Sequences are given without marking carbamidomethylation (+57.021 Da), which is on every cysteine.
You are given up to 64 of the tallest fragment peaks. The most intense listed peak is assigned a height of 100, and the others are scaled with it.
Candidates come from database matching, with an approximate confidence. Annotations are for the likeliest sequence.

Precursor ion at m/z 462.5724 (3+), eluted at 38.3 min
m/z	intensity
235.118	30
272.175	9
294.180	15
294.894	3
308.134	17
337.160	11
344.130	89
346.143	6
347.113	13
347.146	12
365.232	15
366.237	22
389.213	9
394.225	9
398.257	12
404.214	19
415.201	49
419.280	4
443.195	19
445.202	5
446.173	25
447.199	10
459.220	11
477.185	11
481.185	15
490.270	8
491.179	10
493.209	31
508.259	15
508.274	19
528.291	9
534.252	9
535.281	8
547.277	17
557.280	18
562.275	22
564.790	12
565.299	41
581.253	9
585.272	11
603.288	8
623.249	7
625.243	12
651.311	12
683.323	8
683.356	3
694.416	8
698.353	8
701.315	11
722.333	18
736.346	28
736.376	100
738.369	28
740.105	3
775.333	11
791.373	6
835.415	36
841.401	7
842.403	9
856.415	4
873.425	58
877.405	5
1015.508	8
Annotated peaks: 294.180: y(2), 508.274: y(4), 736.376: y(6), 873.425: y(7), 1015.508: y(9), 508.259: y(9)²⁺, 564.790: y(10)²⁺, 490.270: y(4)-H2O, 856.415: y(7)-NH3, 346.143: int(MDV), 443.195: int(PMDV), 481.185: int(HPMD), 493.209: int(MDVF)
Likeliest peptide: AWLAAHPMDVFK
Estimated probability: 99%
Runners-up: n/a
Theoretical neutral mass: 1384.6962 Da
Error: -0.6 ppm
Bond coverage: 6 of 11
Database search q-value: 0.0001
Protein's organism: Caulobacter vibrioides

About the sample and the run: Organism(s): Caulobacter vibrioides NA1000. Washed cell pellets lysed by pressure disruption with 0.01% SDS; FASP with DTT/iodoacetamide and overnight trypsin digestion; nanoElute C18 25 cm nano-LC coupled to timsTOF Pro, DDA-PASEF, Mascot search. The sample: strain: NA1000; material: whole cells. Enzyme used for proteolysis: trypsin. The instrument used was timsTOF Pro.